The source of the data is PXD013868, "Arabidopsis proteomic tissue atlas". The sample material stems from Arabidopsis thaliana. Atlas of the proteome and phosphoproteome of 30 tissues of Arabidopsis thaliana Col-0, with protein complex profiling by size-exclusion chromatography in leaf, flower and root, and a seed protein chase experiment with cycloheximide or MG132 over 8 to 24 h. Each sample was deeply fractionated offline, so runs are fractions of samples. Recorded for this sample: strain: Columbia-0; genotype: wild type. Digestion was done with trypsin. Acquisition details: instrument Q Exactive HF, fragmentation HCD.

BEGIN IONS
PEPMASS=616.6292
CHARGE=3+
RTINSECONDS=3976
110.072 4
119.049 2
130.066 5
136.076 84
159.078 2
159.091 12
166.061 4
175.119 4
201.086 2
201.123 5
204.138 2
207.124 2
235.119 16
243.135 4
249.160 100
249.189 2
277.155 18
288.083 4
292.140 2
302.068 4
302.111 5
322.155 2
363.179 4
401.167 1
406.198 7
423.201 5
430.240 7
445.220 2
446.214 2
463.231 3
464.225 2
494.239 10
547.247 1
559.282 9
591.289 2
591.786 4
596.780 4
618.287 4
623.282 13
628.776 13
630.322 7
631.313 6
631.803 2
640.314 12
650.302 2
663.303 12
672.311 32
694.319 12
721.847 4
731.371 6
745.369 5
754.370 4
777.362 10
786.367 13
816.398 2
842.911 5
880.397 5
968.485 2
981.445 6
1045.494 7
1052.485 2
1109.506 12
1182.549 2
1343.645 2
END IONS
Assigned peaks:
175.119: y1
322.155: y2
423.201: y3
494.239: y4
623.282: y5
694.319: y6
880.397: y7
981.445: y8
1052.485: y9
1109.506: y10
672.311: y12^2
721.847: y13^2
786.367: y14^2
842.911: y15^2
277.155: b2
406.198: b3
968.485: b9
430.240: y4-64
559.282: y5-64
630.322: y6-64
816.398: y7-64
640.314: y12-64^2
663.303: y12-18^2
754.370: y14-64^2
777.362: y14-18^2
249.160: a2
201.086: int. AE
207.124: int. PH-28
235.119: int. PH
243.135: int. IE
292.140: int. PHG
363.179: int. PHGA
463.231: int. EVPH
464.225: int. PHGAT
650.302: int. PHGATW
110.072: H immonium
136.076: Y immonium
159.091: W immonium
Leading candidate: YIEVPHGATWAEATM(+15.99)R, probability 0.99
Modified residues: oxidation on M15 | Mass error: -0.8 ppm | Cleavages seen: 14 of 15 | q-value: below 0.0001